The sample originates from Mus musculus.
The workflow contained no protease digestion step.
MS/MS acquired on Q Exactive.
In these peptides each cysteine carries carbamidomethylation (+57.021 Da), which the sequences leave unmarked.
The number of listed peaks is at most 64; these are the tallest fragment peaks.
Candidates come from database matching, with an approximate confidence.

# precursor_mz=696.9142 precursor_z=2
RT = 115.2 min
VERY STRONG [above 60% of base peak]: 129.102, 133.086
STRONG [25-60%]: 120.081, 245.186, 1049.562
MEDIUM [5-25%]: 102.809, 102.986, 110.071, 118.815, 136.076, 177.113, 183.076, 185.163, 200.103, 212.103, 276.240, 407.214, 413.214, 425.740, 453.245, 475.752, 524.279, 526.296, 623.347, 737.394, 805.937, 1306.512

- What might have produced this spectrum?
  AQGGVLPNIQAVLL
Probability: 99%

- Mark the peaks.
  245.19 [y2+] | 200.10 [b2+] | 413.21 [b5+] | 526.30 [b6+] | 623.35 [b7+] | 737.39 [b8+] | 1049.56 [b11+] | 183.08 [b2-NH3+] | 453.25 [int PNIQ] | 524.28 [int PNIQA]

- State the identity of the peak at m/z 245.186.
  The ion observed at m/z 245.186 is y2+. It represents the last 2 residues (LL), charge 1+.

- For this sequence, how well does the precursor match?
  Calculation gives m/z 696.9141, hence an error of +0.1 ppm.

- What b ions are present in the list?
  b2, b5, b6, b7, b8 and b11.